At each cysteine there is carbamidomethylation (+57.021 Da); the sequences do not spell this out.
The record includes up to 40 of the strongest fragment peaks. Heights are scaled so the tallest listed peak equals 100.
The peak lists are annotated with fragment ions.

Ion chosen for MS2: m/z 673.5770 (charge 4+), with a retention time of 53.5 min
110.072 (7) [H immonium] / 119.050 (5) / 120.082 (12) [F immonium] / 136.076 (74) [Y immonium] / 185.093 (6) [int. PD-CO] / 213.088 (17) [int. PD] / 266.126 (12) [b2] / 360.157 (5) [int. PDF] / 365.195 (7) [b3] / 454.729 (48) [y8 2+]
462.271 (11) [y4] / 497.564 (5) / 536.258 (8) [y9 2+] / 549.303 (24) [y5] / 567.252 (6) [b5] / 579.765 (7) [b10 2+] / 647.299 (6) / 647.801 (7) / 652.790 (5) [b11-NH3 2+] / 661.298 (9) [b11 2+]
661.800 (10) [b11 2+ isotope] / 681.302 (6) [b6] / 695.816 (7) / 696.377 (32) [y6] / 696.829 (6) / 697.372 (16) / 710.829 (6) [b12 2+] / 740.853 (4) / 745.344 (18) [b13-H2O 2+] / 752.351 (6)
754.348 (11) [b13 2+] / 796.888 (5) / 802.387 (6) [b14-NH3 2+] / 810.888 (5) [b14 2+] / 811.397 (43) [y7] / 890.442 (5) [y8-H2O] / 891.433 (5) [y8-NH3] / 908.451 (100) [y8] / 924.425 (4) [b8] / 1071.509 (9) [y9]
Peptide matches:
1. HQVSDNKDSFYVSLYPDFSSLSR, probability 0.99
Modified residues: none; Error: +6.5 ppm; Share of listed intensity explained: 88%; Cleavages seen: 15 of 22; Taxon: Homo sapiens; Observed mass: 2690.279 Da; Residues whose order the peaks leave open: H1-Q2, S4-D5, K7-D8, S9-F10, S20-R23

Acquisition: The sample under study is from Homo sapiens. The peptides result from digestion with trypsin. Ions fragmented via HCD.